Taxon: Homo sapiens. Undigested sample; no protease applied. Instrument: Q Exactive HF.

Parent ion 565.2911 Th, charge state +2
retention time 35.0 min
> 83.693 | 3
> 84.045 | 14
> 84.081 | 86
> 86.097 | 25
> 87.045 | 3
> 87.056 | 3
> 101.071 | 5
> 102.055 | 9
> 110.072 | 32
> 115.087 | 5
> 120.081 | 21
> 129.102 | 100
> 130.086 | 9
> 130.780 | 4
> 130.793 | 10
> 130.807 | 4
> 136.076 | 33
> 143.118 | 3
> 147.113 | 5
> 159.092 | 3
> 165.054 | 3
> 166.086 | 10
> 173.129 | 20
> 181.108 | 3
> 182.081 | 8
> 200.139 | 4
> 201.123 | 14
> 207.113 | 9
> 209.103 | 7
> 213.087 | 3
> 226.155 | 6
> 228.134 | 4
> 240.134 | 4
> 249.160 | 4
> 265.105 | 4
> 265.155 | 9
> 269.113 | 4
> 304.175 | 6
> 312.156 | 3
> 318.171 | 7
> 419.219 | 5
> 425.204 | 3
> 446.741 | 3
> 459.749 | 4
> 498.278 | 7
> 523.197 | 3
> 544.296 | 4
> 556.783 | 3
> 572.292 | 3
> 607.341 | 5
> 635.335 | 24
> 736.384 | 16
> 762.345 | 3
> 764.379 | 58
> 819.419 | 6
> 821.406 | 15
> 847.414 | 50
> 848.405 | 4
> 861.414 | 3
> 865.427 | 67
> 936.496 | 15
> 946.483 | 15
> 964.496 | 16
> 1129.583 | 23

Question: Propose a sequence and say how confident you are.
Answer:
  KTLYETEVF, firm, 99%

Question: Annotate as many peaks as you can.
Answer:
m/z 84.05: E-18 immonium
m/z 84.08: K-17 immonium
m/z 86.10: L/I immonium
m/z 102.06: E immonium
m/z 120.08: F immonium
m/z 136.08: Y immonium
m/z 166.09: y1
m/z 265.16: y2
m/z 318.17: b5^2
m/z 556.78: prec-17^2
m/z 607.34: a5
m/z 635.34: b5
m/z 736.38: b6
m/z 847.41: b7-18
m/z 848.41: b7-17
m/z 865.43: b7
m/z 936.50: a8
m/z 946.48: b8-18
m/z 964.50: b8

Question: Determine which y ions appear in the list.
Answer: y1 and y2.

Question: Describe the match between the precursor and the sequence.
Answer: Calculated m/z 565.2924 implies an error of -2.3 ppm.

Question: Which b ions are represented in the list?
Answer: b5, b6, b7 and b8.